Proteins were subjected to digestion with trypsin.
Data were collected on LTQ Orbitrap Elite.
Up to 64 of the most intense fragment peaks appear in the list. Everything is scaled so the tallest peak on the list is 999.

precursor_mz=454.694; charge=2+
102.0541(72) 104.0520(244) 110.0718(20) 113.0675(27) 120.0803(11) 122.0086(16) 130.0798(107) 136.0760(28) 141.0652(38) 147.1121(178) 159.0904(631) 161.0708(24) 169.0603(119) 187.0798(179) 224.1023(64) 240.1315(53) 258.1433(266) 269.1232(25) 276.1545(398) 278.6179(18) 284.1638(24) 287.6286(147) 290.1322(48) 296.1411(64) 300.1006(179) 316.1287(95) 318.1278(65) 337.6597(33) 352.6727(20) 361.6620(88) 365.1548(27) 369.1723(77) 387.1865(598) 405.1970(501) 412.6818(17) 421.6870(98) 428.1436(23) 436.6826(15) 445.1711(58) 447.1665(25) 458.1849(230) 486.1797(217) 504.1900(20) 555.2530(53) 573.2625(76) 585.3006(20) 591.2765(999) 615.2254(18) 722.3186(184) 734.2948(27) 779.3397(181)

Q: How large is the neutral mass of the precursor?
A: 907.373 Da, obtained as 2 × (m/z − 1.00728).

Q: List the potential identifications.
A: EGMWEEK [99%]

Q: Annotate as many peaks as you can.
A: 102.05 is a1 | 104.05 is immonium M | 147.11 is y1 | 159.09 is immonium W | 169.06 is b2-H2O | 258.14 is y2-H2O | 276.15 is y2 | 287.63 is y4-NH3(2+) | 290.13 is int MW-CO | 296.14 is y4(2+) | 300.10 is b3-H2O | 316.13 is int WE | 318.13 is int MW | 361.66 is y5(2+) | 387.19 is y3-H2O | 405.20 is y3 | 445.17 is int WEE | 447.17 is int MWE | 486.18 is b4-H2O | 504.19 is b4 | 573.26 is y4-H2O | 591.28 is y4 | 615.23 is b5-H2O | 722.32 is y5 | 779.34 is y6

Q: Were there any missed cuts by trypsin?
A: Missed sites: 0.

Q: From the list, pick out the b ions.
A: b4.

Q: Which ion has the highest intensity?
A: Ion y4 is the peak at m/z 591.2765: the last 4 residues (WEEK), charge 1+.

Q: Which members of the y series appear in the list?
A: y1, y2, y3, y4, y5 and y6.